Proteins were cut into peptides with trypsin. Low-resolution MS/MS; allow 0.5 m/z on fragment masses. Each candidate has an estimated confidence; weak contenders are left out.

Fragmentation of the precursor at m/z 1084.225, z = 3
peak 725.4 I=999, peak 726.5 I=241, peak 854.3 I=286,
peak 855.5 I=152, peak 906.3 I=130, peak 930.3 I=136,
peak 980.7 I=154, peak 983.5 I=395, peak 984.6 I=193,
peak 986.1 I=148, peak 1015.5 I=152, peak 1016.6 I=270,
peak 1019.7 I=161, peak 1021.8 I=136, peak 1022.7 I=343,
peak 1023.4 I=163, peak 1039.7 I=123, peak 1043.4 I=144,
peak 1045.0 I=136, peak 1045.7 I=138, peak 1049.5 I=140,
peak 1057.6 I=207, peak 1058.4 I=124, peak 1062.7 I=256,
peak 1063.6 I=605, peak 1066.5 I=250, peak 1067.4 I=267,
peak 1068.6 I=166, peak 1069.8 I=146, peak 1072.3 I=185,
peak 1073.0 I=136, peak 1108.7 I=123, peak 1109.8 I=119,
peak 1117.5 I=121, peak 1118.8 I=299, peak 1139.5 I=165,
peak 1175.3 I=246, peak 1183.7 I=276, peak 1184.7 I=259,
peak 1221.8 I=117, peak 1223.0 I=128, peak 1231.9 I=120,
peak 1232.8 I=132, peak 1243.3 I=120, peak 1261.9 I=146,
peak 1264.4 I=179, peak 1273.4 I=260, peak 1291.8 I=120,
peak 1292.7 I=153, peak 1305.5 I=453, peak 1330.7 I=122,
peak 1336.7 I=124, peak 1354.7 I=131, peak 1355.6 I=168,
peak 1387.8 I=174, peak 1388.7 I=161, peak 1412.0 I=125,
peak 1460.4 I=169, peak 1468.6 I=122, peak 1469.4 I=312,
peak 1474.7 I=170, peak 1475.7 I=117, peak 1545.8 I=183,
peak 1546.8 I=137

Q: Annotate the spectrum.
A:
ion	m/z
y7	725.4
y7 isotope	726.5
y8	854.3
y8 isotope	855.5
y18^2	930.3
y19^2	980.7
y9	983.5
y9 isotope	984.6
b9	1015.5
y20^2	1045.0
y21^2	1118.8
y22^2	1175.3
y11	1183.7
y11 isotope	1184.7
y23^2	1231.9
b11	1291.8
y24^2	1305.5
y12	1330.7
y25^2	1354.7
y13	1387.8
y13 isotope	1388.7
y14	1474.7
y14 isotope	1475.7
y15	1545.8
y15 isotope	1546.8

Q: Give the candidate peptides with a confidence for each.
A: SVKDLVM(+15.99)LLFETSLLASGFSLEEPGTHASR
How sure: very strong, 99%

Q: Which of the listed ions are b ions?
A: b9 and b11.

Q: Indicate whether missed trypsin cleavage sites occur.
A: The number of missed sites is 1: after K3.

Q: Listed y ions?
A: y7, y8, y9, y11, y12, y13, y14, y15, y18, y19, y20, y21, y22, y23, y24 and y25.

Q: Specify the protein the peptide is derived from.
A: Histidine kinase/HSP90-like ATPase domain-containing protein (A0A8W8HTP1), residues 670 to 699 (not unique: other genes encoding it, 8).